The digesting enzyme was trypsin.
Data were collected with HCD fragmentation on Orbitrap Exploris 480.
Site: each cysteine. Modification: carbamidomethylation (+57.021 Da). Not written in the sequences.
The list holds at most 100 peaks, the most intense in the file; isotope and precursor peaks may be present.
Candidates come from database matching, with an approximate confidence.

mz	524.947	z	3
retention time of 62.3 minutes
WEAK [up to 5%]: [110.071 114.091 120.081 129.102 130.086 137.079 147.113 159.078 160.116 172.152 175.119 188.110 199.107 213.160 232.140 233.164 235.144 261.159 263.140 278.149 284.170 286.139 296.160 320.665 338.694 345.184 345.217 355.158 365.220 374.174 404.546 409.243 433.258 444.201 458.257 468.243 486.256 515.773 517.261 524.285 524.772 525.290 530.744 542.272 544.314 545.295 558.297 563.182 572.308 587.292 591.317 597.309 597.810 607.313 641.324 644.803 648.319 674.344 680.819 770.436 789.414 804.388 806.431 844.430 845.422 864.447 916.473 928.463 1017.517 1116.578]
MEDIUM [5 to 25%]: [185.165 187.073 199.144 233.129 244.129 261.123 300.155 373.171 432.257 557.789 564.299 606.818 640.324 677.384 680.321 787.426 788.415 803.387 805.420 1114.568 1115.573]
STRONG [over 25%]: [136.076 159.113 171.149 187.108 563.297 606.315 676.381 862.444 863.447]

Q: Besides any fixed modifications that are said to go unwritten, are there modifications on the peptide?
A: No, none.

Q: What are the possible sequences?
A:
1) VVYPPTIYPVCHK (prob. 99%)

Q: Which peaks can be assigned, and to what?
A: 147.113 y1 | 284.170 y2 | 444.201 y3 | 640.324 y5 | 320.665 y5^2 | 803.387 y6 | 916.473 y7 | 1017.517 y8 | 1114.568 y9 | 557.789 y9^2 | 606.315 y10^2 | 404.546 y10^3 | 199.144 b2 | 129.102 y1-H2O | 130.086 y1-NH3 | 597.309 y10-H2O^2 | 171.149 a2 | 278.149 int(PPT-H2O) | 296.160 int(PPT) | 409.243 int(PPTI) | 572.308 int(PPTIY) | 110.071 imm(H) | 136.076 imm(Y) | 137.079 imm(Y) isotope | 172.152 a2 isotope | 597.810 y10-H2O^2 isotope | 606.818 y10^2 isotope | 641.324 y5 isotope | 804.388 y6 isotope | 1115.573 y9 isotope | 1116.578 y9 2nd isotope
Further peaks fit a co-eluting peptide: SVGEIMSIGR [z=2] - 175.119 y1 | 187.108 b2 | 232.140 y2 | 244.129 b3 | 373.171 b4 | 432.257 y4 | 486.256 b5 | 563.297 y5 | 676.381 y6 | 805.420 y7 | 862.444 y8